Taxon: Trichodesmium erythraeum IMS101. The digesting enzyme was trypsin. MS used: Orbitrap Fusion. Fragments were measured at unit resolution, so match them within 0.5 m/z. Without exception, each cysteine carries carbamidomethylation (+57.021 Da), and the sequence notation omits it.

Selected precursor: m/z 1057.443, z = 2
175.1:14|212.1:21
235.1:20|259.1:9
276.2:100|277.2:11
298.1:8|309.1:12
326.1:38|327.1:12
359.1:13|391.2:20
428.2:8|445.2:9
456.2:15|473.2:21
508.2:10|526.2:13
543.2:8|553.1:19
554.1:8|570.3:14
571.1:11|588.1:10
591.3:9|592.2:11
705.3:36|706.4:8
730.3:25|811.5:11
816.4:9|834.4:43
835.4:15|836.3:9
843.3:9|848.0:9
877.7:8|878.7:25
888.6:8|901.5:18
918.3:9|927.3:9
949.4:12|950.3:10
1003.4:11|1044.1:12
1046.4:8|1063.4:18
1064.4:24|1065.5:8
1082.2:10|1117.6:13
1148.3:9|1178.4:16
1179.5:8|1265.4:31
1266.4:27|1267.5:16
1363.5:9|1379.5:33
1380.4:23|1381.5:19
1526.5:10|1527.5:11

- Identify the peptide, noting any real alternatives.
  DFPNNFNSDNDENSLDTR
Posterior probability: 99%

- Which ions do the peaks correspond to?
  175.1  y1
235.1  a2
259.1  y2-NH3
276.2  y2
391.2  y3
456.2  b4-H2O
570.3  b5-H2O
588.1  b5
591.3  y5
705.3  y6
706.4  y6+i
816.4  y7-H2O
834.4  y7
835.4  y7+i
877.7  y15²⁺
918.3  b8-H2O
949.4  y8
1046.4  y9-NH3
1063.4  y9
1178.4  y10
1179.5  y10+i
1265.4  y11
1266.4  y11+i
1379.5  y12
1380.4  y12+i
1526.5  y13
1527.5  y13+i

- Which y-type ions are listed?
  y1, y2, y3, y5, y6, y7, y8, y9, y10, y11, y12, y13 and y15.

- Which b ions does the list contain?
  b5.

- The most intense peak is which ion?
  m/z: 276.2 | Ion: y2 | Description: the last 2 residues (TR), charge 1+

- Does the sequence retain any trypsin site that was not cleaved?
  The peptide contains none.